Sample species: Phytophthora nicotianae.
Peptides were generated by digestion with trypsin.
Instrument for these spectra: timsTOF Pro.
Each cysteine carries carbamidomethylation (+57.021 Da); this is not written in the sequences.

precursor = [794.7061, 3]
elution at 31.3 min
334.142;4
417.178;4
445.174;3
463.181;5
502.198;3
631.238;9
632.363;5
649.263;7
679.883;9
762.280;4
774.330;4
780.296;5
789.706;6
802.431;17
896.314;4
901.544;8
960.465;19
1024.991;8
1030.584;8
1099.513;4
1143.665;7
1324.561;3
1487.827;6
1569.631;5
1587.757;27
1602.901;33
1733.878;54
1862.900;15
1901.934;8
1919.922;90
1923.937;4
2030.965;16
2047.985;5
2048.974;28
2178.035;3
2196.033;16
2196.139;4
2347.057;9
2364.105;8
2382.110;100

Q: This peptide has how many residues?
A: 21 residues.

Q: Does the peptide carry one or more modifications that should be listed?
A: Modifications to report: none.

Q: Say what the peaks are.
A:
632.363,y5
901.544,y8 +VGI
1030.584,y9 +E
1143.665,y10 +I
679.883,y12 2+ +TN
1733.878,y15 +MDE
1862.900,y16 +E
1919.922,y17 +G
960.465,y17 2+
2048.974,y18 +E
1024.991,y18 2+
2196.033,y19 +F
334.142,b3 +EGF
463.181,b4 +E
780.296,b7 +GEM
1901.934,y17-H2O
2030.965,y18-H2O
2178.035,y19-H2O
445.174,b4-H2O
502.198,b5-H2O
631.238,b6-H2O
762.280,b7-H2O
2382.110,precursor

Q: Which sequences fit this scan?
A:
* EGFEGEMDETNIEVGIIKEDK	0.99